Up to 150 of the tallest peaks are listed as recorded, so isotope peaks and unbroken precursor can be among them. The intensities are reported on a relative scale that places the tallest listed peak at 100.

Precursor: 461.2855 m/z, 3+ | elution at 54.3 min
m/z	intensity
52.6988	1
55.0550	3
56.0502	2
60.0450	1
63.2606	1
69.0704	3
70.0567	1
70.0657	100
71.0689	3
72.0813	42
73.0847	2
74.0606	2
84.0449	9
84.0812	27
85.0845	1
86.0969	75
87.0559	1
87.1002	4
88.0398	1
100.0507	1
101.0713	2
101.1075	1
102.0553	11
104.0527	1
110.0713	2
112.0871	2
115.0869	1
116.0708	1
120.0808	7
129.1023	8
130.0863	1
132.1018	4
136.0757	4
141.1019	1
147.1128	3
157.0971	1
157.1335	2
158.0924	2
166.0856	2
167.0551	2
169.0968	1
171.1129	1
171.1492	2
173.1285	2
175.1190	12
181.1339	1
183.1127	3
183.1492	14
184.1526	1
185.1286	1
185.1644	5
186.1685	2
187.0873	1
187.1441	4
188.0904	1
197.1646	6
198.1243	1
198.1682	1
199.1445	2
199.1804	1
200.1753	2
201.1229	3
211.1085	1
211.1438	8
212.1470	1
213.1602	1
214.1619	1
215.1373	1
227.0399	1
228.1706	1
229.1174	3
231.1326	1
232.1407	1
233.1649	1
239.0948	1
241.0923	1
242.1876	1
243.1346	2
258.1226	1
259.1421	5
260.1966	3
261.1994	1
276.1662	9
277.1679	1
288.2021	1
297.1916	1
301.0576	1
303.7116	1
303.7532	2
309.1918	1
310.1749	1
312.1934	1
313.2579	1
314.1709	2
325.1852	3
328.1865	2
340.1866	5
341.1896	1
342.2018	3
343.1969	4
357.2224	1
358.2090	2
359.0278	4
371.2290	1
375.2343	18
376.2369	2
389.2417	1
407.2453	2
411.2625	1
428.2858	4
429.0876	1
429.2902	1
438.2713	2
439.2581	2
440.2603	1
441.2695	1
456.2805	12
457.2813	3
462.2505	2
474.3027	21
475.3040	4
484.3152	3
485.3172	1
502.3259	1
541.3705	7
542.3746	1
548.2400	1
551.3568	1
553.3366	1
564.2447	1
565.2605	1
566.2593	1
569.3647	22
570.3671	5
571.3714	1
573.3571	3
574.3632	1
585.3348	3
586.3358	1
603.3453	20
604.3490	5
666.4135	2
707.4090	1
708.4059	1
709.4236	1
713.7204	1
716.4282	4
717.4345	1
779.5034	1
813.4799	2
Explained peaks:
175.1190	y(1)
276.1662	y(2)
375.2343	y(3)
474.3027	y(4)
603.3453	y(5)
716.4282	y(6)
813.4799	y(7)
407.2453	y(7)(2+)
228.1706	b(2)
343.1969	b(3)
456.2805	b(4)
569.3647	b(5)
666.4135	b(6)
779.5034	b(7)
158.0924	y(1)-NH3
259.1421	y(2)-NH3
357.2224	y(3)-H2O
358.2090	y(3)-NH3
585.3348	y(5)-H2O
211.1438	b(2)-NH3
325.1852	b(3)-H2O
438.2713	b(4)-H2O
439.2581	b(4)-NH3
551.3568	b(5)-H2O
101.1075	a(1)
200.1753	a(2)
428.2858	a(4)
541.3705	a(5)
171.1492	internal VV-CO
173.1285	internal VT-CO
183.1127	internal VT-H2O
199.1445	internal VV
201.1229	internal VT
215.1373	internal LE-CO
229.1174	internal DI
243.1346	internal LE
328.1865	internal VDI
340.1866	internal PLE
342.2018	internal DII
441.2695	internal VDII
70.0657	imm P
72.0813	imm V
74.0606	imm T
84.0449	imm E-H2O
84.0812	imm K-NH3
86.0969	imm L/I
88.0398	imm D
102.0553	imm E
112.0871	imm R-NH3
71.0689	imm P isotope
73.0847	imm V isotope
85.0845	imm K-NH3 isotope
87.1002	imm L/I isotope
212.1470	b(2)-NH3 isotope
277.1679	y(2) isotope
341.1896	internal PLE isotope
376.2369	y(3) isotope
429.2902	a(4) isotope
440.2603	b(4)-NH3 isotope
457.2813	b(4) isotope
475.3040	y(4) isotope
542.3746	a(5) isotope
570.3671	b(5) isotope
571.3714	b(5) 2nd isotope
586.3358	y(5)-H2O isotope
604.3490	y(5) isotope
717.4345	y(6) isotope
Peptide candidates:
1. KVDIIPLEVVTR, secure, 99%
Calculated monoisotopic mass: 1380.8341 Da
Precursor error: +0.4 ppm
Intensity explained: 77%
Backbone bonds with an ion: 10 of 11
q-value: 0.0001
Protein match: Phosphoribosylaminoimidazole-succinocarboxamide synthase (purC, A0A3F3H524)
Location: 95-106
Taxon: Fructobacillus tropaeoli

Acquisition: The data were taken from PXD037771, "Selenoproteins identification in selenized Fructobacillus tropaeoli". Species sampled: Fructobacillus tropaeoli. The sample: strain: CRL 2034; material: cell-free extract; medium: MRSf; time: 24 h growth; extract: size-exclusion chromatography selenium peak fraction, trypsin digest. Digestion of the proteins employed trypsin. Spectra were acquired by HCD fragmentation; the instrument was Q Exactive HF.